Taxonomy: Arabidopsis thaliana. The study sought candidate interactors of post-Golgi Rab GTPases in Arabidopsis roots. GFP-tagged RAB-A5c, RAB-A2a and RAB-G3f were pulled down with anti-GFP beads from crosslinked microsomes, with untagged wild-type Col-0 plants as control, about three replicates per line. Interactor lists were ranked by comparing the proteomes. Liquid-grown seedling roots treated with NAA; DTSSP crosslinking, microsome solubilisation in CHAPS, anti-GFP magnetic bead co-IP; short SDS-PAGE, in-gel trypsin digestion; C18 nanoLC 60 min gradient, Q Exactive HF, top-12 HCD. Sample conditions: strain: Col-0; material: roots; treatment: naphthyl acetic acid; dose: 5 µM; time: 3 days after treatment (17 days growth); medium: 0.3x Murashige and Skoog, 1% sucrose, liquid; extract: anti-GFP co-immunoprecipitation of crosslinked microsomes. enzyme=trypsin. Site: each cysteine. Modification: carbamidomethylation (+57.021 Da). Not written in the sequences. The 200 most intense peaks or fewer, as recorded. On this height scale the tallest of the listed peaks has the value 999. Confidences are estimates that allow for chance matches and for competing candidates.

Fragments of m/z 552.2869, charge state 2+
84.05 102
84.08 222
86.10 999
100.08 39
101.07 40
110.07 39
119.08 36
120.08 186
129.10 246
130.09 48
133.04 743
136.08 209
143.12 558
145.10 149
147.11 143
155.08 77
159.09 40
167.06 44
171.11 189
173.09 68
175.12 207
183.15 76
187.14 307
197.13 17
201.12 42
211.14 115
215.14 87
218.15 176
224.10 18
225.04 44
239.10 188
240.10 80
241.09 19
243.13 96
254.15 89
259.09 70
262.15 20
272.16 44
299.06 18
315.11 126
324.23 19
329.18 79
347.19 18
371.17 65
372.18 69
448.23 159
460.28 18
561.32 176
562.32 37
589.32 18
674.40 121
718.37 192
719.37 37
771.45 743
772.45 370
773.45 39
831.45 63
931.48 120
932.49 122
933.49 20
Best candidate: ATCPLLWSR
Reliability: 0.99
Alternatives: nothing close
Modifications: only the fixed ones | Mass error: -0.1 ppm | Intensity explained: 53% | Bond coverage: 7 of 8 | Residues the ladder does not order: A1-T2
Identified fragments: [(86.10, "immonium L/I"), (133.04, "immonium C(cam)"), (145.10, "a2"), (155.08, "b2-H2O"), (159.09, "immonium W"), (173.09, "b2"), (175.12, "y1"), (262.15, "y2"), (272.16, "y4-H2O++"), (315.11, "b3-H2O"), (324.23, "internal PLL"), (371.17, "internal CPL"), (448.23, "y3"), (561.32, "y4"), (562.32, "y4 M+1"), (674.40, "y5"), (771.45, "y6"), (772.45, "y6 M+1"), (773.45, "y6 M+2"), (931.48, "y7"), (932.49, "y7 M+1"), (933.49, "y7 M+2")]
Likely interfering peptide: GLTLEEIEAK (2+, m/z 551.80): y1 147.11, b2 171.11, y2 218.15, y3 347.19, y5 589.32, y6 718.37, y7 831.45